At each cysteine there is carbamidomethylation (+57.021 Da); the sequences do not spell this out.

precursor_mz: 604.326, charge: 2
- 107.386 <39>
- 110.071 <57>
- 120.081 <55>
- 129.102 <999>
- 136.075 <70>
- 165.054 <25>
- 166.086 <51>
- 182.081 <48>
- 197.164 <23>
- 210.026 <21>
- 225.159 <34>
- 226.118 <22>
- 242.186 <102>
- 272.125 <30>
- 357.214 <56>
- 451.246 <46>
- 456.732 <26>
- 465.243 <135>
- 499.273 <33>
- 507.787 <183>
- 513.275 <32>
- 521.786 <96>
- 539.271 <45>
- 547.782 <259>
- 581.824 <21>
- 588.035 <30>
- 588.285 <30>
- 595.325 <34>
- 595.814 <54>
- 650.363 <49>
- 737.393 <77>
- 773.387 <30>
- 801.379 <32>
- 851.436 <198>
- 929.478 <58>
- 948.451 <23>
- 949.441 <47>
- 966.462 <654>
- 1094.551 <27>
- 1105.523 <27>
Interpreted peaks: 120.081 is imm F; 166.086 is y1; 225.159 is b2-17; 242.186 is b2; 357.214 is b3; 456.732 is b8-17^2+; 465.243 is b8^2+; 513.275 is b9-17^2+; 521.786 is b9^2+; 539.271 is y9-17^2+; 547.782 is y9^2+; 595.814 is precursor-17^2+; 650.363 is y5; 737.393 is y6; 851.436 is y7; 929.478 is b8; 948.451 is y8-18; 949.441 is y8-17; 966.462 is y8; 1094.551 is y9
First choice: LKDNSTRNIF
Est. probability: 99%
Modifications: none
Calculated mass: 1206.6357 Da
Intensity explained: 54%
Bond coverage: 7 of 9
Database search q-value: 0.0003
Source protein: Arf-GAP with dual PH domain-containing protein 1 (ADAP1, O75689)
Protein's organism: Homo sapiens
Neutral mass: 1206.637 Da

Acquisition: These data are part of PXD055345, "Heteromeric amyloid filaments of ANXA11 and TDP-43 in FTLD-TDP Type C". The sample analysed here came from Homo sapiens. Experimental condition: material: prefrontal cortex, sarkosyl-insoluble filament extract; clinical group: FTLD-TDP type C; extract: sarkosyl-insoluble, chymotrypsin digest; fraction: 3. Cleavage enzyme: chymotrypsin. Mass spectrometer: Q Exactive Plus. Fragmentation method: HCD.